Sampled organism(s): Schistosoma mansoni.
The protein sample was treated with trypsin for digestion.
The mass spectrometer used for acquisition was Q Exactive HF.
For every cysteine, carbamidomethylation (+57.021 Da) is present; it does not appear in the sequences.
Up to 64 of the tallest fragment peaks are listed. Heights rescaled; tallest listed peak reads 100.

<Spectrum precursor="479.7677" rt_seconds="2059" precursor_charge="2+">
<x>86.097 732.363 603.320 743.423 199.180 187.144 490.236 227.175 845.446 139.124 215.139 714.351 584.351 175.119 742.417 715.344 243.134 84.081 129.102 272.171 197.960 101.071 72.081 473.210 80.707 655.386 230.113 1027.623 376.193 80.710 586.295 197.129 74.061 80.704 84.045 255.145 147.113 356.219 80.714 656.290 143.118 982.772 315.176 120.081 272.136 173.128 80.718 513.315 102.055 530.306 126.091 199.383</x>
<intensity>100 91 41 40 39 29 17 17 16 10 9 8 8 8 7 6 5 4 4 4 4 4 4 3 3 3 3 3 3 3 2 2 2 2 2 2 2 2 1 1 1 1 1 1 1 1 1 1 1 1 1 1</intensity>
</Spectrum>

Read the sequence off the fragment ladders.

Neutral mass 957.521 Da (precursor m/z 479.7677, 2+).

Beginning at water plus a proton (19.018), read the y ions from the C-terminus:
y1 175.119: +156.101 = R
y3 376.193: +201.074 = maybe N + S; order not shown
y4 490.236: +114.043 = N
y5 603.320: +113.084 = L/I
y6 732.363: +129.043 = E
y7 845.446: +113.083 = L/I
Remaining mass between the last y ion and MH+: 113.08 = L/I

The b series is read from the N-terminus and starts from a proton (1.007):
b2 227.175: +226.168 = tentatively L/I + L/I
b3 356.219: +129.044 = E

The steps fix LLELN{201.074}R, where a mass stands for residues that they leave open. L is written for L/I.

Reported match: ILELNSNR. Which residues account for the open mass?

201.074: SN, 201.075 by calculation
Total: 957.524 Da calculated, 957.521 Da from the precursor.

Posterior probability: 0.99
Peak assignments:
84.045,Imm-E-18
86.097,Imm-L/I
102.055,Imm-E
175.119,y1
199.180,a2
227.175,b2
243.134,LE internal
272.136,y2-17
356.219,b3
376.193,y3
473.210,y4-17
490.236,y4
586.295,y5-17
603.320,y5
714.351,y6-18
732.363,y6
845.446,y7
Likely co-fragmented peptide: TLSAALQPR [z=2] - b2 215.139, y2 272.171, y4 513.315, y5 584.351, y6 655.386, y7 742.417